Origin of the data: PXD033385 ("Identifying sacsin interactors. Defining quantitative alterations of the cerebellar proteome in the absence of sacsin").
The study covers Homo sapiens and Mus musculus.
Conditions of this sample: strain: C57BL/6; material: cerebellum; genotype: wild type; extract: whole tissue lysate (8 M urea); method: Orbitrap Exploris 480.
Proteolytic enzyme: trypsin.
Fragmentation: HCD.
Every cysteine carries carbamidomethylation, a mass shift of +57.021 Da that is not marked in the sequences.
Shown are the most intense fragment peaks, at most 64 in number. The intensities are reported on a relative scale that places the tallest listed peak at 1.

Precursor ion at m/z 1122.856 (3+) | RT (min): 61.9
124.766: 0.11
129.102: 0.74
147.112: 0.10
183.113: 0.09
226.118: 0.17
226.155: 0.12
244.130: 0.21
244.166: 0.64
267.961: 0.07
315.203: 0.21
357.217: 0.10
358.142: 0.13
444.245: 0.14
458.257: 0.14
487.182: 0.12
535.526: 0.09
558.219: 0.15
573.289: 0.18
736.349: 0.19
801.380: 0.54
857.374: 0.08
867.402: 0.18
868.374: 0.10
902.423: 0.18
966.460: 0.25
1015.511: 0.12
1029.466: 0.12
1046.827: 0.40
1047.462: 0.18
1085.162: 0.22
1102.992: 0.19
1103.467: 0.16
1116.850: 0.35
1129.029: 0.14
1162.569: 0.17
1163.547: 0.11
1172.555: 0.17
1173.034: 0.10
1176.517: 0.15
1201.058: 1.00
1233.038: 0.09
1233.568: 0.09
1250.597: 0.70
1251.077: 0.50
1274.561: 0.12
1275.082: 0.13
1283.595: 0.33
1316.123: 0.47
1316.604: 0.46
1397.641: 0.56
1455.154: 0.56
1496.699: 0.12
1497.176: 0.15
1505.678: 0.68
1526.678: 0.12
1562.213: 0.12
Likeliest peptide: IDKTDYMVGSYGPRAEEYEFLTPMEEAPK
Probability correct: 0.99
Could also be: none in contention
Modifications: none | Formula: C150H224N34O50S2 | Theoretical neutral mass: 3365.5472 Da | Matched intensity: 81% | Organism: Mus musculus | Order taken from the database: Y11-E19, P23-M24
Ion assignments: 147.112 (y1+ +K) | 244.166 (y2+ +P) | 315.203 (y3+ +A) | 444.245 (y4+ +E) | 801.380 (y7+ +PME) | 902.423 (y8+ +T) | 1015.511 (y9+ +L) | 1162.569 (y10+ +F) | 1129.029 (y19++) | 1172.555 (y20++ +S) | 1201.058 (y21++ +G) | 1250.597 (y22++ +V) | 1316.123 (y23++ +M) | 1455.154 (y25++ +DY) | 1505.678 (y26++ +T) | 1046.827 (y27+++ +K) | 1085.162 (y28+++ +D) | 357.217 (b3+ +IDK) | 458.257 (b4+ +T) | 573.289 (b5+ +D) | 736.349 (b6+ +Y) | 867.402 (b7+ +M) | 966.460 (b8+ +V) | 1102.992 (b19++) | 1176.517 (b20++ +F) | 1283.595 (b22++ +LT) | 1397.641 (b24++ +PM) | 1526.678 (b26++ +EE) | 1562.213 (b27++ +A) | 129.102 (y1-H2O+) | 226.155 (y2-H2O+) | 1163.547 (y20-H2O++) | 1497.176 (y26-NH3++) | 1029.466 (b18-H2O++) | 1275.082 (b22-NH3++) | 1116.850 (parent-H2O+++) | 244.130 (DK internal) | 358.142 (PME internal) | 558.219 (PMEEA internal)